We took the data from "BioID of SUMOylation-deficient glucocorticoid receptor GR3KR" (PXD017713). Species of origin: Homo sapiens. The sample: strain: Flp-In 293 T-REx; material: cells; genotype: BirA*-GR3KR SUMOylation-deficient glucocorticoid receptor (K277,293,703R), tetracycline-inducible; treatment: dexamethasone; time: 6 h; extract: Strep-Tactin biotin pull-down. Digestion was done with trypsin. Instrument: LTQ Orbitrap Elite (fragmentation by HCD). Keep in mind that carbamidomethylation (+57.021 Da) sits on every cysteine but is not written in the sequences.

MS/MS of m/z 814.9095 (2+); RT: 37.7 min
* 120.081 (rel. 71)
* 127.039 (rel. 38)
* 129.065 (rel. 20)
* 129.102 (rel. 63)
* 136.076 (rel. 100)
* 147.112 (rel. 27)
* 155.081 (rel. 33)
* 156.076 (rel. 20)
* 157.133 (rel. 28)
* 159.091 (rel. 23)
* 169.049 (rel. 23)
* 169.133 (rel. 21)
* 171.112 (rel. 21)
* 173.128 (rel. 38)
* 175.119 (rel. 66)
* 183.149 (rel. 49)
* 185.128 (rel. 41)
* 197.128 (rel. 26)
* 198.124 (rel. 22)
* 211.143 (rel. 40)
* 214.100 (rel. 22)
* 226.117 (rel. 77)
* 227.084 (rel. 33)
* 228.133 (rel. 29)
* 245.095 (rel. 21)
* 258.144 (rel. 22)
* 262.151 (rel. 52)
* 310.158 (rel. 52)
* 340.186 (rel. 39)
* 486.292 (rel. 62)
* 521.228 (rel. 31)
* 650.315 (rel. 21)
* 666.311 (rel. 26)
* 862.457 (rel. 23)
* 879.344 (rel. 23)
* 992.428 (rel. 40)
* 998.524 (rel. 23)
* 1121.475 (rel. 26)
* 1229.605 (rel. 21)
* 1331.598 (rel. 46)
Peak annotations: 175.119: y1; 262.151: y2; 521.228: y5; 879.344: y8; 992.428: y9; 1121.475: y10; 1331.598: y12; 666.311: y12^2; 185.128: b2; 157.133: a2; 340.186: int(PLE)
First choice: ALLPLELQDDGSDSR (99%)
Elemental formula: C68H113N19O27
Explained intensity: 29%
Stretches of unproven order: A1-L2, P4-L5, Q8-D10, G11-D13